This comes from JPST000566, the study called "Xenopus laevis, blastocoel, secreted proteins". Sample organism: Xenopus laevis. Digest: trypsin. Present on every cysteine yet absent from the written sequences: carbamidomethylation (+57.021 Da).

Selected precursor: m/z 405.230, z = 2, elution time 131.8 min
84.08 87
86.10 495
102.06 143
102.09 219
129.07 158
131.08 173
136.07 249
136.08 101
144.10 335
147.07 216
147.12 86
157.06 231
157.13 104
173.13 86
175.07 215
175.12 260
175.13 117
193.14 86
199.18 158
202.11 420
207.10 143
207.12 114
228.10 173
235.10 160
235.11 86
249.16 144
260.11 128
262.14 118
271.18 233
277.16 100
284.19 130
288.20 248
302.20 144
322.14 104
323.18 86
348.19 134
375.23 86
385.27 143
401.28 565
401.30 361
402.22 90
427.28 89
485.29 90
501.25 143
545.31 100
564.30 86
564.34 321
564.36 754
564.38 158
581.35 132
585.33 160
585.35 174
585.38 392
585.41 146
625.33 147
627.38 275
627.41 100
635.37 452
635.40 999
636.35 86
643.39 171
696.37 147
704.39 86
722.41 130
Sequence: SSAYILR - almost certain
Mods: none
Molecular formula: C36H60N10O11
Intensity explained: 31%
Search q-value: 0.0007
Stretches of unproven order: none
Peak labels:
* 401.28 = y(3)
* 86.10 = immonium L/I
* 635.37 = y(5)
* 564.34 = y(4)
* 175.12 = y(1)
* 136.07 = immonium Y
* 288.20 = y(2)
* 271.18 = y(2)-17
* 157.06 = b(2)-18
* 147.07 = a(2)
* 175.07 = b(2)
* 228.10 = b(3)-18
* 722.41 = y(6)
* 322.14 = SAY internal
* 704.39 = y(6)-18